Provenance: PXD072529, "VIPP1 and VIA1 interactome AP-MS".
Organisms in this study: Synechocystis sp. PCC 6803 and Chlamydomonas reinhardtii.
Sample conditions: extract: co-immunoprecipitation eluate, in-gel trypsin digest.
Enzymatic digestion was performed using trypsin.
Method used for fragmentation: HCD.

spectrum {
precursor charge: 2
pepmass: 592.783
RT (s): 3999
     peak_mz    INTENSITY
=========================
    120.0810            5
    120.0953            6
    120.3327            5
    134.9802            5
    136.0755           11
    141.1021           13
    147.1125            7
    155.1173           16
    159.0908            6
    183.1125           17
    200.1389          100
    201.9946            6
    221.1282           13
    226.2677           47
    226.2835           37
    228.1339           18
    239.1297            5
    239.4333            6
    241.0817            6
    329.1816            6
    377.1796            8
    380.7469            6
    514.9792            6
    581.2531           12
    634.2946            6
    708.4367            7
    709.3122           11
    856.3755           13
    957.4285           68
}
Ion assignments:
* 147.1125 = y1+
* 581.2531 = y4+
* 709.3122 = y5+
* 856.3755 = y6+
* 957.4285 = y7+
* 228.1339 = b2+
* 329.1816 = b3+
* 200.1389 = a2+
* 377.1796 = int(TFQ)
* 120.0810 = F immonium
* 159.0908 = W immonium
Assignment: NITFQEW[+3.9949]DK
Conf.: 0.85
Mods: oxidation to kynurenine on W7
Molecular formula: C53H77N13O18
Theoretical neutral mass: 1183.5510 Da
Explained intensity: 54%
Bond coverage: 5 of 8
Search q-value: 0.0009
Protein: glutamate--tRNA ligase (CHLRE_11g467547v5, A8JF35)
Species: Chlamydomonas reinhardtii
Precursor neutral mass: 1183.551 Da
Order not fixed by the main ion series: N1-I2, E6-D8